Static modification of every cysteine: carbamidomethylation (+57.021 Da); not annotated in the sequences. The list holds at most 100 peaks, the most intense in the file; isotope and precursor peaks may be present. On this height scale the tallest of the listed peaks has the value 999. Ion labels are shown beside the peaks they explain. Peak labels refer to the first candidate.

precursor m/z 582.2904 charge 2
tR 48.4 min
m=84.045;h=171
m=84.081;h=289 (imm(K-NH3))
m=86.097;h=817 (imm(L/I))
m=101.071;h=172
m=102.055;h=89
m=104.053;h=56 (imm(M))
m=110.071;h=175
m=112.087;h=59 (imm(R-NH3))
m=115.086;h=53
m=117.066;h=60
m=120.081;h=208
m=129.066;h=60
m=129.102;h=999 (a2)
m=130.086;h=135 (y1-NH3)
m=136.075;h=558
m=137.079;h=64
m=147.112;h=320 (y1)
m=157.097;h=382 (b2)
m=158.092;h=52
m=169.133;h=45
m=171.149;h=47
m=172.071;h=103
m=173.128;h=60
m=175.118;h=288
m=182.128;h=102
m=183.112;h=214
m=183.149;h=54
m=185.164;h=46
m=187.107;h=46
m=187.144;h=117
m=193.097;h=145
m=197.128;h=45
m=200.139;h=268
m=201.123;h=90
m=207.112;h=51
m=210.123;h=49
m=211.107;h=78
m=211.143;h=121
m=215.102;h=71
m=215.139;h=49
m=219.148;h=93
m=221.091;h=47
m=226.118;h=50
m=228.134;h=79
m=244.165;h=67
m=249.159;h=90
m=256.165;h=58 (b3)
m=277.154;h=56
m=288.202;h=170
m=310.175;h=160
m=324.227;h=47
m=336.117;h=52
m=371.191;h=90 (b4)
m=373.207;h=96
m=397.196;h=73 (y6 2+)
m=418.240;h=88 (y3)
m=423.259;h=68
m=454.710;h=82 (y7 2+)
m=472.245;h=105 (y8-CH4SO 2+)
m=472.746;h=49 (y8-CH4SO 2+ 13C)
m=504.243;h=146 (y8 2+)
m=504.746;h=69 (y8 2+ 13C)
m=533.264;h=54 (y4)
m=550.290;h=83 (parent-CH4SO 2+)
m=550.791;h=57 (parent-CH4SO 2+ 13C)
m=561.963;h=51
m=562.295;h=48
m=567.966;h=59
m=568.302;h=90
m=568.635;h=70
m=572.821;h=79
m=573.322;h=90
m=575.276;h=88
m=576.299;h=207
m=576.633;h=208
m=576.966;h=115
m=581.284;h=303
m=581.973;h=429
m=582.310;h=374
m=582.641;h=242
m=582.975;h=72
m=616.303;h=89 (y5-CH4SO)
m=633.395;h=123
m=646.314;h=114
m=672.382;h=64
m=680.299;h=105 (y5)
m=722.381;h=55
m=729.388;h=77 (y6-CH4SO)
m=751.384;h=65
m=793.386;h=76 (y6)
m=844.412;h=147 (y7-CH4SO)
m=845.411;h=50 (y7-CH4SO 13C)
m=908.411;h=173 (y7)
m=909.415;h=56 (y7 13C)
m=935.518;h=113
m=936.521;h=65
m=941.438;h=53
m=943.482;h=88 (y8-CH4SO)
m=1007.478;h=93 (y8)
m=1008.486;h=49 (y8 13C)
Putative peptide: GVVDIM[Oxidation]DRDK (0.99)
Modified residues: oxidation on M6; Formula: C47H82N14O18S; Calculated monoisotopic mass: 1162.5652 Da; Precursor error: +0.9 ppm; Bond coverage: 7 of 9; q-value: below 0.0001; Protein match: Desmoplakin b (LOC115591463, A0A671W225); Order not fixed by the main ion series: G1-V2, R8-D9

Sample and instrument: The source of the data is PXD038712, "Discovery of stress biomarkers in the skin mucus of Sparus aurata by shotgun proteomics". Sampled organism(s): Sparus aurata. Protease used: trypsin. Which instrument? Q Exactive.